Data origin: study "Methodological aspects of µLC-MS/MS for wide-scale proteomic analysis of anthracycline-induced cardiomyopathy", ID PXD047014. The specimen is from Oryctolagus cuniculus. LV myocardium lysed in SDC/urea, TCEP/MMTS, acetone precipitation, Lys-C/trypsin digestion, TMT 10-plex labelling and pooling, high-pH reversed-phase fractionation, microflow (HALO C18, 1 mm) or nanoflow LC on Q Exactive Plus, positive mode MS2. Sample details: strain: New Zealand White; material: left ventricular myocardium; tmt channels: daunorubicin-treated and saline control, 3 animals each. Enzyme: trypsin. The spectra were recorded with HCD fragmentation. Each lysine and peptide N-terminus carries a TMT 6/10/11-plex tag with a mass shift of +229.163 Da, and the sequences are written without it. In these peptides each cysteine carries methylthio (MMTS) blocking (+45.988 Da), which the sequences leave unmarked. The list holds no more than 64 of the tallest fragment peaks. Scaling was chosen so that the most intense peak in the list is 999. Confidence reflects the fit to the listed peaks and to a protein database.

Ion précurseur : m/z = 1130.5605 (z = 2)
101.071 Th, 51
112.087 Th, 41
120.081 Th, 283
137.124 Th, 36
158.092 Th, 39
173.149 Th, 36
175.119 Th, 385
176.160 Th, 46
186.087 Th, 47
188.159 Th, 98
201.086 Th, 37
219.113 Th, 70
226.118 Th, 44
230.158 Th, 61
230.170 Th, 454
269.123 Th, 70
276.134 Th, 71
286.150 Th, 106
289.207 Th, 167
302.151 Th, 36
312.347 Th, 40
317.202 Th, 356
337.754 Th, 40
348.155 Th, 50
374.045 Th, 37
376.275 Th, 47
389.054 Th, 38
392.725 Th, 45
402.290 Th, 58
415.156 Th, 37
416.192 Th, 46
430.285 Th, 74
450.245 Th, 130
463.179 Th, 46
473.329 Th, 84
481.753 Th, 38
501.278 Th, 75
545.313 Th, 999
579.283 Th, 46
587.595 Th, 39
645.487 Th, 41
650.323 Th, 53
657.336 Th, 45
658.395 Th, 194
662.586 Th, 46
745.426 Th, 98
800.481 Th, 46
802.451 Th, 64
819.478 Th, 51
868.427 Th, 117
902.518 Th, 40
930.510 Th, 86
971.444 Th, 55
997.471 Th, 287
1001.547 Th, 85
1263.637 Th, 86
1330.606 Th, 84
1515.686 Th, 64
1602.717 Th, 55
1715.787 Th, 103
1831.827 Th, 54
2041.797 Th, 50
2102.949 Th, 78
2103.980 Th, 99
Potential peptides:
1. SLDLSGQAFDEAFAEFQR 0.99
Mods: only the fixed ones
Calculated mass: 2259.1011 Da
Share of listed intensity explained: 76%
Bonds covered: 14 of 17
From protein: Myomesin 2 (MYOM2, G1T4T6)
Protein positions: 1265-1282
Precursor neutral mass: 2259.106 Da
Order not fixed by the main ion series: F9-D10, A12-F13, F16-Q17
Fragment matches: [(175.119, "y1"), (450.245, "y3"), (579.283, "y4"), (650.323, "y5"), (868.427, "y7"), (997.471, "y8"), (1330.606, "y11"), (1515.686, "y13"), (1602.717, "y14"), (1715.787, "y15"), (317.202, "b1"), (430.285, "b2"), (545.313, "b3"), (658.395, "b4"), (745.426, "b5"), (802.451, "b6"), (930.510, "b7"), (1001.547, "b8"), (1263.637, "b10"), (158.092, "y1-NH3"), (286.150, "y2-NH3"), (289.207, "a1"), (402.290, "a2"), (902.518, "a7"), (186.087, "internal GQ"), (201.086, "internal EA"), (219.113, "internal AF"), (276.134, "internal FQ"), (348.155, "internal EAF"), (463.179, "internal AFDE"), (101.071, "Imm-Q"), (112.087, "Imm-R-NH3"), (120.081, "Imm-F"), (230.170, "cleaved tag")]